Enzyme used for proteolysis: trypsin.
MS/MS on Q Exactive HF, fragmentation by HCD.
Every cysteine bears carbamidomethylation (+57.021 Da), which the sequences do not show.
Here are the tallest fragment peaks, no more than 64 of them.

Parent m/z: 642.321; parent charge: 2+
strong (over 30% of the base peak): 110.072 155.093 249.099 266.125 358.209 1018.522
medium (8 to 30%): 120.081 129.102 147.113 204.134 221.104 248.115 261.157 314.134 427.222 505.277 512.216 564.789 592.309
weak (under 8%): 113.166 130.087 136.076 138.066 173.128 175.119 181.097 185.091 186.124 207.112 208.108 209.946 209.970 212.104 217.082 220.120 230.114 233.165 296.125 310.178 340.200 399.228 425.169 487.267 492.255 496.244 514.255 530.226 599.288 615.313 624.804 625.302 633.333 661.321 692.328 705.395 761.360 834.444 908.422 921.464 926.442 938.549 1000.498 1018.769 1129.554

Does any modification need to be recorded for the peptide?
No modification to report.

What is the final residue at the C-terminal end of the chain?
K (lysine).

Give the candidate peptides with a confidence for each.
HQPSEISFPGGK
Confidence in the match: confident

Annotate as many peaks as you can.
110.072 -> Imm-H, 120.081 -> Imm-F, 129.102 -> y1-18, 130.087 -> y1-17, 147.113 -> y1, 185.091 -> int. PS, 186.124 -> y2-18, 204.134 -> y2, 212.104 -> int. PGG, 217.082 -> int. SE, 248.115 -> b2-18, 249.099 -> b2-17, 261.157 -> y3, 266.125 -> b2, 296.125 -> int. PSE-18, 314.134 -> int. PSE, 340.200 -> y4-18, 358.209 -> y4, 427.222 -> int. PSEI, 505.277 -> y5, 564.789 -> y11-18^2, 592.309 -> y6, 661.321 -> int. PSEISF, 705.395 -> y7, 761.360 -> b7-18, 834.444 -> y8, 908.422 -> b8-18, 921.464 -> y9, 926.442 -> b8, 1018.522 -> y10, 1129.554 -> y11-17

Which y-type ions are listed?
y1, y2, y3, y4, y5, y6, y7, y8, y9 and y10.